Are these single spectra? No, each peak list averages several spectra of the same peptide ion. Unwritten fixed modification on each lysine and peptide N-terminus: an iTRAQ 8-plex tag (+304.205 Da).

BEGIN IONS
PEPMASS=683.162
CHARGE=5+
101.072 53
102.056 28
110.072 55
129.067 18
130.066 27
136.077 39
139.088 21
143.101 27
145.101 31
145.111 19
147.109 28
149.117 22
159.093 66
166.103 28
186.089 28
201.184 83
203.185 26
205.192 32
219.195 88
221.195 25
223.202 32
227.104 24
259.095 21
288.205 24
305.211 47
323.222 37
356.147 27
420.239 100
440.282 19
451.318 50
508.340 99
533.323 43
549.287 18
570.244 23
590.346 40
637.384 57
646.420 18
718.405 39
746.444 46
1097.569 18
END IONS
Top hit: DLGQQGGVKPEEVDWQDN(deam)GLEGK (confidence 0.90)
PTMs: deamidation on N18 | Chemical formula: C127[13C]21H235N38[15N]3O50 | Matched intensity: 48% | Bond coverage: 8 of 22
Matched peaks: 101.072 is imm Q, 102.056 is imm E, 159.093 is imm W, 305.211 is tag ion, 356.147 is internal-PEE, 420.239 is b(1), 451.318 is y(1), 508.340 is y(2), 533.323 is b(2), 570.244 is internal-PEEVD, 590.346 is b(3), 637.384 is y(3), 646.420 is internal-GGVK, 718.405 is b(4), 746.444 is b(9)(2+)

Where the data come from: The sample under study is from Escherichia coli. The fragments were produced by HCD.